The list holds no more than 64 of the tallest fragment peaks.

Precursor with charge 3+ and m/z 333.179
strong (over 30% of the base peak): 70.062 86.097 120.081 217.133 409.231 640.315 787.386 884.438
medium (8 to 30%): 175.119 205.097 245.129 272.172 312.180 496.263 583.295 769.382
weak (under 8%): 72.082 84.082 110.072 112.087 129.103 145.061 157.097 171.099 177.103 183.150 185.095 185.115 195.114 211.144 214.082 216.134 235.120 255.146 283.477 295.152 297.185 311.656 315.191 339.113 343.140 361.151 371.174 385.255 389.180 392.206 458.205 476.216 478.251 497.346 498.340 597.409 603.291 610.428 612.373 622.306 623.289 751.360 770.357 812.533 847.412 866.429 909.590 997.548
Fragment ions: y8 884.438, y6 640.315, imm. L/I 86.097, y7 787.386, y3 409.231, imm. F 120.081, int. PF-CO 217.133, y5 583.295, y4 496.263, y1 175.119, y2 312.180, int. FG 205.097, y7-H2O 769.382, int. PF 245.129, a2 183.150, int. FG-CO 177.103, y4-H2O 478.251, y8-H2O 866.429, y6-H2O 622.306, y6-H2O^2 311.656, b2 211.144, y6-NH3 623.289, y3-NH3 392.206, int. PFGS 389.180, imm. H 110.072, int. PH 235.120, y7-NH3 770.357, int. GS 145.061, imm. R-NH3 112.087, int. PFGSS 476.216, y2-NH3 295.152
Interpretation: LPFGSSPHR
Confidence: 99%
Competing matches: none in contention
Modified residues: none | Theoretical neutral mass: 996.5141 Da | Share of listed intensity explained: 79% | Bonds covered: 8 of 8 | Observed mass: 996.515 Da

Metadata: Sample species: Homo sapiens. Sample conditions: extract: MHC class I immunoprecipitated peptides. There was no protease digestion in this experiment. Instrument: orbitrap.